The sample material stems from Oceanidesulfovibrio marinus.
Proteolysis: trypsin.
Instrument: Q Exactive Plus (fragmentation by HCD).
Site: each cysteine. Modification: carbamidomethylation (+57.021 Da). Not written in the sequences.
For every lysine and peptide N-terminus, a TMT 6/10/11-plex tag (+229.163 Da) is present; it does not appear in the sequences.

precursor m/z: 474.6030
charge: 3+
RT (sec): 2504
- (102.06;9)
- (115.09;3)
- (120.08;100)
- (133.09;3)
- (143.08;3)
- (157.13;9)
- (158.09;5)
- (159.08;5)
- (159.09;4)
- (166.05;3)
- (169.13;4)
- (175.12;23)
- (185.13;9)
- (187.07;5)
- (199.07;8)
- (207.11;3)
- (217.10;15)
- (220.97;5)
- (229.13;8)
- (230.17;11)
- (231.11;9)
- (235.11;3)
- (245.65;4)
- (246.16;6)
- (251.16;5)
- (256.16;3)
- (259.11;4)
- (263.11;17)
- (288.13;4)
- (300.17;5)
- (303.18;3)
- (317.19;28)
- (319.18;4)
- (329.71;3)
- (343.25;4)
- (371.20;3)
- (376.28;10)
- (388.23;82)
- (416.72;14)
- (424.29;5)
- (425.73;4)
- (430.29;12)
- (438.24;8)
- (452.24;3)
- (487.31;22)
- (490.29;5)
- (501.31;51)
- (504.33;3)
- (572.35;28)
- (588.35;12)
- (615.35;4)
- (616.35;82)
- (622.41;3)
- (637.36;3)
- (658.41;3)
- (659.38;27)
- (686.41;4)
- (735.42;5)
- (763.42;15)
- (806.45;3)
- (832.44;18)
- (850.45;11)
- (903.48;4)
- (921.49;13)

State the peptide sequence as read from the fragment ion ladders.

For the precursor at m/z 474.6030 in charge state 3+, the neutral mass is 1420.787 Da.

y ladder from the C-terminus, baseline water + proton = 19.018:
y1 175.12: +156.10 = R
y2 246.16: +71.04 = A
y3 317.19: +71.03 = A
y4 388.23: +71.04 = A
y5 501.31: +113.08 = L/I
y6 572.35: +71.04 = A
y7 659.38: +87.03 = S
y8 806.45: +147.07 = F
Final y -> MH+: 615.34 = a stretch that the mass alone does not identify

Series: b; read from: N-terminus; start: a proton (1.007):
b2 430.29: +429.28 = tentatively L/I + S, or T + V, after taking off the terminal +229.16, order unknown
b3 487.31: +57.02 = G
b4 616.35: +129.04 = E
b5 763.42: +147.07 = F
b6 850.45: +87.03 = S
b7 921.49: +71.04 = A

Together the steps give (429.28 Da)GEFSALAAAR, with each open stretch written as its mass. L = Leu or Ile.

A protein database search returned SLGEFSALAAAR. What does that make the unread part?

Gap 429.28 -> [TMT6plex]-SL (429.279)
Its calculated mass is 1420.788 Da, and the precursor gives 1420.787.

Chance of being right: 99%
Interpreted peaks: 102.06 [immonium E] | 115.09 [internal AA-28] | 120.08 [immonium F] | 143.08 [internal AA] | 157.13 [internal AL-28] | 158.09 [y1-17] | 159.08 [internal SA] | 175.12 [y1] | 185.13 [internal AL] | 187.07 [internal GE] | 207.11 [internal FS-28] | 217.10 [internal FS-18] | 229.13 [y2-17] | 230.17 [intact tag] | 235.11 [internal FS] | 246.16 [y2] | 251.16 [y5^2] | 256.16 [internal ALA] | 300.17 [y3-17] | 317.19 [y3] | 371.20 [y4-17] | 388.23 [y4] | 430.29 [b2] | 487.31 [b3] | 501.31 [y5] | 572.35 [y6] | 588.35 [a4] | 616.35 [b4] | 659.38 [y7] | 735.42 [a5] | 763.42 [b5] | 806.45 [y8] | 832.44 [b6-18] | 850.45 [b6] | 903.48 [b7-18] | 921.49 [b7]